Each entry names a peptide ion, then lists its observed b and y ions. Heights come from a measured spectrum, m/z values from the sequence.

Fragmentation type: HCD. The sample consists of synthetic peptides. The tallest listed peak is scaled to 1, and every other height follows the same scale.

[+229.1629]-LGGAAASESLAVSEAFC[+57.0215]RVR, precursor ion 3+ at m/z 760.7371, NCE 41
175.12=0.630 (y1)
274.19=0.160 (y2)
295.66=0.030 (y4^2+)
343.25=0.280 (b1)
400.28=0.130 (b2)
404.72=0.330 (y6^2+)
430.29=0.060 (y3)
457.30=0.170 (b3)
512.75=0.080 (y8^2+)
528.33=0.550 (b4)
562.29=0.090 (y9^2+)
590.32=0.050 (y4)
597.81=0.090 (y10^2+)
599.37=1.000 (b5)
654.35=0.080 (y11^2+)
670.41=0.930 (b6)
697.86=0.140 (y12^2+)
737.39=0.050 (y5)
757.44=0.390 (b7)
762.39=0.030 (y13^2+)
805.90=0.040 (y14^2+)
808.42=0.090 (y6)
841.42=0.040 (y15^2+)
876.94=0.040 (y16^2+)
886.48=0.360 (b8)
937.47=0.050 (y7)
940.97=0.050 (y18^2+)
969.48=0.140 (y19^2+)
973.52=0.450 (b9)
1004.01=0.050 (b18^2+)
1024.50=0.090 (y8)
1053.55=0.060 (b19^2+)
1086.60=0.100 (b10)
1123.57=0.050 (y9)
1157.64=0.100 (b11)
1194.60=0.040 (y10)

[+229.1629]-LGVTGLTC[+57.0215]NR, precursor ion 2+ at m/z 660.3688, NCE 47
175.12=1.000 (y1)
289.16=0.230 (y2)
343.25=0.590 (b1)
400.28=0.970 (b2)
449.19=0.140 (y3)
499.34=0.640 (b3)
550.24=0.140 (y4)
600.39=0.390 (b4)
657.41=1.000 (b5)
663.32=0.040 (y5)
720.35=0.170 (y6)
770.50=0.220 (b6)
821.39=0.140 (y7)
871.55=0.070 (b7)
920.46=0.040 (y8)
977.48=0.200 (y9)

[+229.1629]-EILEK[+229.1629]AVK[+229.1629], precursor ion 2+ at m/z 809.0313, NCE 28
359.21=0.680 (b1)
376.28=1.000 (y1)
452.32=0.370 (y4^2+)
472.30=0.580 (b2)
475.34=0.330 (y2)
516.84=0.150 (y5^2+)
536.34=0.170 (b5^2+)
546.38=0.370 (y3)
571.86=0.210 (b6^2+)
573.39=0.150 (y6^2+)
585.38=0.380 (b3)
621.40=0.250 (b7^2+)
629.93=0.440 (y7^2+)
714.42=0.400 (b4)
903.64=0.290 (y4)
1032.68=0.380 (y5)
1071.68=0.480 (b5)
1142.72=0.540 (b6)
1145.77=0.430 (y6)
1241.79=0.470 (b7)
1258.85=0.360 (y7)

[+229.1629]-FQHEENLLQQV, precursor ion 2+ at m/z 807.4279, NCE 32
246.14=0.110 (y2)
374.20=0.030 (y3)
377.24=0.020 (b1)
450.72=0.140 (b5^2+)
505.30=0.050 (b2)
507.75=1.000 (b6^2+)
555.28=0.050 (y9^2+)
564.29=0.920 (b7^2+)
620.83=0.210 (b8^2+)
642.36=0.070 (b3)
684.86=0.160 (b9^2+)
748.89=0.050 (b10^2+)
771.40=0.080 (b4)
900.44=0.080 (b5)
1014.48=0.170 (b6)
1127.57=0.240 (b7)
1240.65=0.200 (b8)
1368.71=0.070 (b9)

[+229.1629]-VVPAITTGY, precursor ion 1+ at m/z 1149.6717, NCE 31
239.10=0.010 (y2)
329.24=0.520 (b1)
340.15=0.020 (y3)
428.31=1.000 (b2)
441.20=0.030 (y4)
525.36=0.030 (b3)
554.28=0.010 (y5)
596.40=0.360 (b4)
709.48=0.310 (b5)
722.37=0.180 (y7)
810.53=0.160 (b6)
821.44=0.060 (y8)
911.58=0.090 (b7)
968.60=0.050 (b8)

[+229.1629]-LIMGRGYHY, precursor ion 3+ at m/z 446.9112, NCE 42
182.08=0.300 (y1)
319.14=0.210 (y2)
343.25=1.000 (b1)
400.75=0.890 (b5^2+)
429.27=0.560 (b6^2+)
456.34=0.830 (b2)
482.20=0.020 (y3)
510.80=0.140 (b7^2+)
539.22=0.020 (y4)
579.33=0.020 (b8^2+)
587.38=0.330 (b3)
644.40=0.240 (b4)
752.35=0.060 (y6)
800.50=0.020 (b5)
857.52=0.060 (b6)
883.39=0.100 (y7)
996.47=0.080 (y8)
1020.59=0.050 (b7)

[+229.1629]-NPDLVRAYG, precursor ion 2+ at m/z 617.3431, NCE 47
239.10=0.090 (y2)
310.14=0.010 (y3)
344.21=0.610 (b1)
441.27=0.050 (b2)
462.78=0.040 (b6^2+)
466.24=0.110 (y4)
556.29=1.000 (b3)
565.31=0.100 (y5)
669.38=0.370 (b4)
678.39=0.410 (y6)
768.45=0.090 (b5)
793.42=0.050 (y7)
890.47=0.120 (y8)

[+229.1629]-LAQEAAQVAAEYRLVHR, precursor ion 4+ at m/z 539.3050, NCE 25
175.12=0.040 (y1)
343.25=0.030 (b1)
405.23=0.020 (y10^3+)
414.29=0.100 (b2)
422.25=0.050 (y6^2+)
447.92=0.030 (y11^3+)
471.60=0.040 (y12^3+)
486.77=0.040 (y7^2+)
522.29=0.170 (y8^2+)
524.33=0.020 (y4)
542.35=0.180 (b3)
557.81=0.750 (y9^2+)
607.34=0.700 (y10^2+)
671.39=1.000 (b4)
706.89=0.590 (y12^2+)
742.43=0.400 (b5)
806.93=0.080 (y14^2+)
813.47=0.150 (b6)
941.53=0.110 (b7)

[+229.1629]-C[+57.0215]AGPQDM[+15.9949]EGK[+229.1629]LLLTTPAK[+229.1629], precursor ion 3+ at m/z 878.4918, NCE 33
376.28=0.290 (y1)
390.20=0.380 (b1)
461.24=0.260 (b2)
518.26=0.220 (b3)
543.36=0.050 (y8^2+)
544.37=1.000 (y3)
645.41=0.400 (y4)
721.99=0.060 (y9^2+)
743.37=0.190 (b5)
746.46=0.570 (y5)
750.50=0.330 (y10^2+)
774.88=0.220 (b10^2+)
815.02=0.060 (y11^2+)
831.42=0.300 (b11^2+)
858.40=0.520 (b6)
859.55=0.440 (y6)
887.97=0.360 (b12^2+)
944.51=0.260 (b13^2+)
972.63=0.180 (y7)
995.03=0.120 (b14^2+)
1045.55=0.130 (b15^2+)
1085.71=0.100 (y8)
1087.12=0.070 (y16^2+)
1122.64=0.060 (y17^2+)

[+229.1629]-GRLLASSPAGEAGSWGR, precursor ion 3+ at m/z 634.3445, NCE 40
175.12=0.540 (y1)
222.15=0.190 (b2^2+)
232.14=0.080 (y2)
278.69=0.050 (b3^2+)
287.19=0.050 (b1)
335.23=0.070 (b4^2+)
370.75=0.110 (b5^2+)
414.27=0.230 (b6^2+)
418.22=0.090 (y3)
443.29=0.110 (b2)
457.78=0.310 (b7^2+)
494.24=0.250 (y10^2+)
505.25=0.090 (y4)
506.31=0.130 (b8^2+)
537.75=0.020 (y11^2+)
541.83=0.290 (b9^2+)
562.27=0.420 (y5)
570.34=0.400 (b10^2+)
633.31=0.740 (y6)
634.86=1.000 (b11^2+)
669.46=0.040 (b4)
670.38=0.210 (b12^2+)
698.89=0.360 (b13^2+)
742.41=0.290 (b14^2+)
762.35=0.220 (y7)
819.37=0.960 (y8)
827.53=0.090 (b6)
835.45=0.040 (b15^2+)
863.96=0.120 (b16^2+)
890.41=0.780 (y9)
914.56=0.210 (b7)
987.46=0.870 (y10)
1074.50=0.160 (y11)
1139.67=0.060 (b10)
1161.53=0.170 (y12)
1232.57=0.100 (y13)
1268.72=0.030 (b11)
1345.65=0.050 (y14)
1396.77=0.020 (b13)
1458.73=0.030 (y15)
1483.81=0.020 (b14)

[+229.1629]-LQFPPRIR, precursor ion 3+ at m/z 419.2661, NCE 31
175.12=0.300 (y1)
271.18=0.030 (y4^2+)
288.20=0.060 (y2)
319.71=0.260 (y5^2+)
343.25=0.210 (b1)
393.24=0.070 (y6^2+)
444.30=0.020 (y3)
457.27=0.150 (y7^2+)
471.31=1.000 (b2)
484.80=0.250 (b6^2+)
541.36=0.220 (y4)
618.38=0.550 (b3)
638.41=0.250 (y5)
785.48=0.070 (y6)
913.54=0.020 (y7)

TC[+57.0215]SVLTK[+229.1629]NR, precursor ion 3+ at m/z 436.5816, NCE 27
175.12=0.020 (y1)
262.09=0.100 (b2)
349.12=0.010 (b3)
374.24=0.060 (y4^2+)
430.78=0.150 (y5^2+)
480.31=0.140 (y6^2+)
523.83=1.000 (y7^2+)
603.84=0.160 (y8^2+)

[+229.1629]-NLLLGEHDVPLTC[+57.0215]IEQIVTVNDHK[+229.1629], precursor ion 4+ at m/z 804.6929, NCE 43
257.17=0.050 (y2^2+)
314.68=0.020 (y3^2+)
344.21=0.120 (b1)
371.71=0.030 (y4^2+)
376.28=0.350 (y1)
421.24=0.040 (y5^2+)
457.30=0.220 (b2)
471.76=0.050 (y6^2+)
503.80=0.170 (b7^2+)
513.33=0.530 (y2)
561.31=1.000 (b8^2+)
570.38=0.350 (b3)
610.85=0.420 (b9^2+)
628.36=0.090 (y3)
659.37=0.080 (b10^2+)
683.47=0.220 (b4)
715.91=0.060 (b11^2+)
740.49=0.200 (b5)
742.40=0.170 (y4)
766.44=0.030 (b12^2+)
846.45=0.050 (b13^2+)
869.53=0.380 (b6)
942.52=0.180 (y6)
967.52=0.020 (b15^2+)
1006.59=0.030 (b7)
1041.59=0.120 (y7)
1121.62=0.190 (b8)
1154.67=0.040 (y8)
1220.68=0.100 (b9)
1411.77=0.030 (y10)